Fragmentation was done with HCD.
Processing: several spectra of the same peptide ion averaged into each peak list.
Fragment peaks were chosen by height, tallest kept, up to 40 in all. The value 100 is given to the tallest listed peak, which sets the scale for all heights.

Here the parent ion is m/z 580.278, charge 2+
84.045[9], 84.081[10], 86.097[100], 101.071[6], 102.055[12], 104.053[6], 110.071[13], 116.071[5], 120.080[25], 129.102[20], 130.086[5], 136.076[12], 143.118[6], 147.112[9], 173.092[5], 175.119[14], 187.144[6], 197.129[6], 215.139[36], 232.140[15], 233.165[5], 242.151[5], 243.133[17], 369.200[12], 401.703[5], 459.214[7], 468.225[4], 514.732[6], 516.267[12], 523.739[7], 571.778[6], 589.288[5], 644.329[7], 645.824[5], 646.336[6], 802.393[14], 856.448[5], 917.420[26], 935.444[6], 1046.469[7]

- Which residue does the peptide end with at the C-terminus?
  R (arginine).

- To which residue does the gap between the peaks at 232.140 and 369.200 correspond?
  The spacing comes out at 137.060. That corresponds to histidine (H), residue mass 137.059.

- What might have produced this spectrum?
  - LEDGTQFHGR (0.99)

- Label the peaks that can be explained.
  84.045: immonium E-H2O
86.097: immonium L/I
101.071: immonium Q
102.055: immonium E
110.071: immonium H
120.080: immonium F
175.119: y1
215.139: a2
232.140: y2
243.133: b2
369.200: y3
401.703: y7^2
459.214: y8^2
514.732: y9-H2O^2
516.267: y4
523.739: y9^2
644.329: y5
802.393: y7
917.420: y8
1046.469: y9

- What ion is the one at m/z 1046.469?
  The ion observed at m/z 1046.469 is y9. It represents the last 9 residues (EDGTQFHGR), charge 1+.